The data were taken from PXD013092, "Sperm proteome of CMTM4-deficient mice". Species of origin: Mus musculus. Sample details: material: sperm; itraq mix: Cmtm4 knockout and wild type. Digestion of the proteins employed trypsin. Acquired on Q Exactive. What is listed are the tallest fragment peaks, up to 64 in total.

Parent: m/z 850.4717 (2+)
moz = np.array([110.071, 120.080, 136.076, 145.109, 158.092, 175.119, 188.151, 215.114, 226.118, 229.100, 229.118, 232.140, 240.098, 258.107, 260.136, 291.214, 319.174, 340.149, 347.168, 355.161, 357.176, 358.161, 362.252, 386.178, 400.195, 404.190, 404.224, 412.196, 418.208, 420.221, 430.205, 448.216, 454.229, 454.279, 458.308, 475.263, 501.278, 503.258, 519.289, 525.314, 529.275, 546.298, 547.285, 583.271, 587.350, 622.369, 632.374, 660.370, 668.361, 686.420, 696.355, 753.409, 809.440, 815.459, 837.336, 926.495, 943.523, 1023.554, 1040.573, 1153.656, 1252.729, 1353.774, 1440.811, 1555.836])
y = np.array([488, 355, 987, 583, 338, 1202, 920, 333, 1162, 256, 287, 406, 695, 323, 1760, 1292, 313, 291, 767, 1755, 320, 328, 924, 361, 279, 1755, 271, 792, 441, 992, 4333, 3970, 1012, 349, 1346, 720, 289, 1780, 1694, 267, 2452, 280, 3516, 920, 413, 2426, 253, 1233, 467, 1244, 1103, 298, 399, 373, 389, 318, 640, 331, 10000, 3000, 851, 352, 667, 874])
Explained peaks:
175.119 → y1
232.140 → y2
458.308 → y4
587.350 → y5
686.420 → y6
815.459 → y7
943.523 → y8
1040.573 → y9
1153.656 → y10
1252.729 → y11
1353.774 → y12
1440.811 → y13
260.136 → b1
347.168 → b2
448.216 → b3
547.285 → b4
660.370 → b5
158.092 → y1-NH3
215.114 → y2-NH3
926.495 → y8-NH3
1023.554 → y9-NH3
430.205 → b3-H2O
529.275 → b4-H2O
319.174 → a2
420.221 → a3
519.289 → a4
632.374 → a5
226.118 → internal-PQ
229.118 → internal-EV
240.098 → internal-QE-H2O
258.107 → internal-QE
340.149 → internal-EVE-H2O
355.161 → internal-PQE
357.176 → internal-QEV
358.161 → internal-EVE
454.229 → internal-PQEV
583.271 → internal-PQEVE
696.355 → internal-PQEVEL
145.109 → whole tag
What it could be:
- [iTRAQ4plex]-DSTVLPQEVELLGR | secure
PTMs: an iTRAQ 4-plex tag on the N-terminus; Molecular formula: C71[13C]3H126N19[15N]O25; Calculated mass: 1698.9274 Da; Species: Mus musculus; Neutral mass: 1698.929 Da; Residues the ladder does not order: none